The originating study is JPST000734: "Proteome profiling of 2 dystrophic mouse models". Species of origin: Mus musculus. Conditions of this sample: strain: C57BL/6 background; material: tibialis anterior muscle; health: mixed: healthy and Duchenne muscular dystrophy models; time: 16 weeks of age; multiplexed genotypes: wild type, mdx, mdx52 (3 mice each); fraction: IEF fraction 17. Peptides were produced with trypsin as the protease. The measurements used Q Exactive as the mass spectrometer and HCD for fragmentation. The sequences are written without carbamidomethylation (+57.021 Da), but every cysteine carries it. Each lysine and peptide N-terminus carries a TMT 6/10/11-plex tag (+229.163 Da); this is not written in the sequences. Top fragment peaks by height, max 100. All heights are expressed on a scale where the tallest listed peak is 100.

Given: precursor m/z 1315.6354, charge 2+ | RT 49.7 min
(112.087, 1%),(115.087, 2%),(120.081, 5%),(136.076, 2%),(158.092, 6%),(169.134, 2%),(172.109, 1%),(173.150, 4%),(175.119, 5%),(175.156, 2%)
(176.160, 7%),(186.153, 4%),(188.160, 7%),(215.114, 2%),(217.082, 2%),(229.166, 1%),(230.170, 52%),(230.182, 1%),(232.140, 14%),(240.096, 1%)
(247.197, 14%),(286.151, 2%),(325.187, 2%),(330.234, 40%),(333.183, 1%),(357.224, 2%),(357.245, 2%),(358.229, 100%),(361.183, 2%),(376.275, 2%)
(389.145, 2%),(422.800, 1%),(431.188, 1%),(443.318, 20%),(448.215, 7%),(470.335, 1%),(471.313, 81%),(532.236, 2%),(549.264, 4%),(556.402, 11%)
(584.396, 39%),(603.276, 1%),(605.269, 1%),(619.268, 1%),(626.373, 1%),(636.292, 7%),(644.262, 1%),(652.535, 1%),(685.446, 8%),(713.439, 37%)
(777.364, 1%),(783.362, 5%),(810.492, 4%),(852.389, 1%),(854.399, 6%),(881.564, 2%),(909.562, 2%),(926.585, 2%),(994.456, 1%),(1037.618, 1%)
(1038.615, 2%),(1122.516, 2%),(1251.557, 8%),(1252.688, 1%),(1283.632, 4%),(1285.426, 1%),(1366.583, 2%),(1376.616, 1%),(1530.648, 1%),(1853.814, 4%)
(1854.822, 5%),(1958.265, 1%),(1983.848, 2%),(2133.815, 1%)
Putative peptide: QLIEPVQYDEQGM[Oxidation]AFSTSEGR
Est. probability: 99%
Modified residues: oxidation on M13 | Elemental formula: C110[13C]4H177N28[15N]O40S | Monoisotopic mass: 2629.2533 Da | Explained intensity: 85% | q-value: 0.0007 | Measured neutral mass: 2629.256 Da
Annotated peaks: b1 at 358.229; b2 at 471.313; cleaved tag at 230.170; a1 at 330.234; b3 at 584.396; b4 at 713.439; a2 at 443.318; y2 at 232.140; a3 at 556.402; y12-CH4SO at 1251.557; a4 at 685.446; y4 at 448.215; y6 at 636.292; y8 at 854.399; y1-NH3 at 158.092; y1 at 175.119; Imm-F at 120.081; y7 at 783.362; precursor-CH4SO++ at 1283.632; y5 at 549.264; b5 at 810.492; y3 at 361.183; int. PVQ at 325.187; y13-CH4SO at 1366.583; Imm-Y at 136.076; y2-NH3 at 215.114; b6 at 909.562; b7 isotope at 1038.615; a6 at 881.564; y5-NH3 at 532.236; y11-CH4SO at 1122.516; int. SE at 217.082; Imm-R-NH3 at 112.087; b7 at 1037.618; y10-CH4SO at 994.456; int. PVQYD at 603.276; y6-NH3 at 619.268; y4-NH3 at 431.188